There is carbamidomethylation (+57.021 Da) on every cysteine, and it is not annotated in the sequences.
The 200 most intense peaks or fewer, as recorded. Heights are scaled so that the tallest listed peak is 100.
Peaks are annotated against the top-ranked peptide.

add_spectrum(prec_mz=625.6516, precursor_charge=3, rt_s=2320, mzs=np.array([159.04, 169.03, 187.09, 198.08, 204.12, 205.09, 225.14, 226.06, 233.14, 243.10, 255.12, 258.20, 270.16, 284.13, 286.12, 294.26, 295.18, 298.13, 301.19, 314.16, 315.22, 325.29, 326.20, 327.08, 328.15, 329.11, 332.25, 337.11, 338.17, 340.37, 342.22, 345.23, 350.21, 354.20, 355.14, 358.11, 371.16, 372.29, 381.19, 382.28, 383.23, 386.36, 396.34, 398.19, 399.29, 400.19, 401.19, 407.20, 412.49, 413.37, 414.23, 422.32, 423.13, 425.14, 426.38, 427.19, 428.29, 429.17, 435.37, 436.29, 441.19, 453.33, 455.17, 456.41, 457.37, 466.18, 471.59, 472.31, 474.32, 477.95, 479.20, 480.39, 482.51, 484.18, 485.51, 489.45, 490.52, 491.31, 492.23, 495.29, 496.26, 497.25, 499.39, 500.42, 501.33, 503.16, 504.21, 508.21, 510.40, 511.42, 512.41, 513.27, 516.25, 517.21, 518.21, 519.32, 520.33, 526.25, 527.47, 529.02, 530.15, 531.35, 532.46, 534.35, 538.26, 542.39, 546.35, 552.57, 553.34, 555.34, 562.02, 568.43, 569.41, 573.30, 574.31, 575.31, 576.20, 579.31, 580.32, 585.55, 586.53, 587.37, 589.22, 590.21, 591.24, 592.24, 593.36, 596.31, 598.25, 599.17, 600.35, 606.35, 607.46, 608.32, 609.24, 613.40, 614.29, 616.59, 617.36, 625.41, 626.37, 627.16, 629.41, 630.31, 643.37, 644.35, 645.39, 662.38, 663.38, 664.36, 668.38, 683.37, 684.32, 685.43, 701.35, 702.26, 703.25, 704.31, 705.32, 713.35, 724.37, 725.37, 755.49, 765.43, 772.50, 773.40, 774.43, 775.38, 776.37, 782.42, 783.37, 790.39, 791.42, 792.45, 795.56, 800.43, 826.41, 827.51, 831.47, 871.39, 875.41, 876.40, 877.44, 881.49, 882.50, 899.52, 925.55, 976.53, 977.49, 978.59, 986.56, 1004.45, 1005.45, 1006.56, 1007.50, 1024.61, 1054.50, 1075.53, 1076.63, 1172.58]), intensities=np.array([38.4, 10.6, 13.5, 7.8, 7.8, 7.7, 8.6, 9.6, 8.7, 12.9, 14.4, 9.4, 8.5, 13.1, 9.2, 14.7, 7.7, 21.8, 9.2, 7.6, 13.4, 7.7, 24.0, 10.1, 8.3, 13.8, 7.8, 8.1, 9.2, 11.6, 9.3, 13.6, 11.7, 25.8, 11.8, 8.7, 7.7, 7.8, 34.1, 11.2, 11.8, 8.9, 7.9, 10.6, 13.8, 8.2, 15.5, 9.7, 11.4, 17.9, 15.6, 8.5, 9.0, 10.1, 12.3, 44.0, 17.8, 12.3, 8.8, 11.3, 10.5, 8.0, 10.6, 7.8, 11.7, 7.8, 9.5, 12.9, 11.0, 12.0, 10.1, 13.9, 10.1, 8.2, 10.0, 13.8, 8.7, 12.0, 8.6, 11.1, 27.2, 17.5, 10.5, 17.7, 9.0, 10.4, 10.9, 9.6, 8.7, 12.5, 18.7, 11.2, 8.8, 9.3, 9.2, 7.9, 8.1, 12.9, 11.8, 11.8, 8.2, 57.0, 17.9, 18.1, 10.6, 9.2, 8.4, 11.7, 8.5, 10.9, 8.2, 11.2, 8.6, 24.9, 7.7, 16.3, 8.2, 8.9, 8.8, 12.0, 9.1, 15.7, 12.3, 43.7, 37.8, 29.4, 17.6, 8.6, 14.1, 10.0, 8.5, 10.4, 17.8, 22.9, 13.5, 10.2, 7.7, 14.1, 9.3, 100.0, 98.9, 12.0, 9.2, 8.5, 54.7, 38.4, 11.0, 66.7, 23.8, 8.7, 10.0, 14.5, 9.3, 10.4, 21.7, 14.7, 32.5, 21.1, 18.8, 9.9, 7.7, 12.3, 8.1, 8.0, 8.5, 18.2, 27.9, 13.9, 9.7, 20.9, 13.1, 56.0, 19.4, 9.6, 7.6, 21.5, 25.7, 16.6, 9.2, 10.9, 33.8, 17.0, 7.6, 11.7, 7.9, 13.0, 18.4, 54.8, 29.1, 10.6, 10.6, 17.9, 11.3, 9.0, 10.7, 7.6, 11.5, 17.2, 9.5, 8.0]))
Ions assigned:
* 159.04 = imm W
* 315.22 = a3
* 326.20 = b3-NH3
* 345.23 = y3
* 472.31 = b4
* 474.32 = y4
* 531.35 = y5
* 532.46 = y5 M+1
* 538.26 = y9 2+
* 555.34 = b5-H2O
* 573.30 = b5
* 574.31 = b5 M+1
* 607.46 = b11 2+ or y11-H2O 2+
* 616.59 = y11 2+
* 662.38 = y6
* 663.38 = y6 M+1
* 683.37 = b7-H2O
* 701.35 = b7 or b13 2+
* 790.39 = y7
* 791.42 = y7 M+1
* 800.43 = b8
* 899.52 = b9
* 976.53 = y8
* 977.49 = y8 M+1
* 1075.53 = y9
* 1076.63 = y9 M+1
Candidate: QTLETAGVVWQMGELGR
Probability: 99%
Other contenders: none
Monoisotopic mass: 1873.9356 Da | Mass error: -1.4 ppm | Share of listed intensity explained: 20% | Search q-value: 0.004

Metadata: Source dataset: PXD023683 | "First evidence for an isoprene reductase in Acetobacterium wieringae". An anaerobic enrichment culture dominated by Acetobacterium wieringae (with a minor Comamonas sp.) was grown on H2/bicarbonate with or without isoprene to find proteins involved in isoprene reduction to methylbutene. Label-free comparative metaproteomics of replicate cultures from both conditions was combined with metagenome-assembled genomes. Conditions of this sample: organism: enrichment culture (Acetobacterium wieringae and Comamonas sp.); material: cells; medium: H2/bicarbonate minimal medium; treatment: isoprene; time: 10 days. Protein digestion was performed with trypsin. The measurements used Orbitrap Fusion Lumos as the mass spectrometer and HCD for fragmentation. MS2 resolution: low (0.5 m/z tolerance).